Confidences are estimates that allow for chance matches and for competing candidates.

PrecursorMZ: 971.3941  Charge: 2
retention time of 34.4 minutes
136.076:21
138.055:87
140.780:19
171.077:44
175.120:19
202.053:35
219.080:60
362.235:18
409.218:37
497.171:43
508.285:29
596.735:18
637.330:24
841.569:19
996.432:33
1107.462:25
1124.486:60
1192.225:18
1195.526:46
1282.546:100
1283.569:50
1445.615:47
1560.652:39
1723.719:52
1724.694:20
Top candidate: AM(ox)YDYSAQDEDEVSFR
Reliability: 0.99
Modifications: oxidation on M2 | Calculated monoisotopic mass: 1940.7734 Da | Precursor error: +0.1 ppm | Cleavages seen: 11 of 15 | Source protein: Nebulette (NEBL, O76041) | Precursor neutral mass: 1940.774 Da | Residues whose order the peaks leave open: A1-M2, D9-D11, S14-F15
Explained peaks: 136.076 Y immonium, 175.120 y1, 219.080 b2, 409.218 y3, 497.171 b4, 508.285 y4, 637.330 y5, 996.432 y8, 1107.462 y9-NH3, 1124.486 y9, 1195.526 y10, 1282.546 y11, 1445.615 y12, 1560.652 y13, 1723.719 y14

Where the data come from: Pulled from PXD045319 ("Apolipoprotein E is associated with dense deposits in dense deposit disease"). The sample is from Homo sapiens. The study compares the glomerular proteome of two forms of C3 glomerulopathy, dense deposit disease and C3 glomerulonephritis, to explain why deposits appear dense only in dense deposit disease. Glomeruli were laser-microdissected from kidney biopsies of patient cases and controls and analysed by label-free LC-MS/MS. The sample: material: laser-microdissected glomeruli (FFPE kidney biopsy). The protease used was trypsin.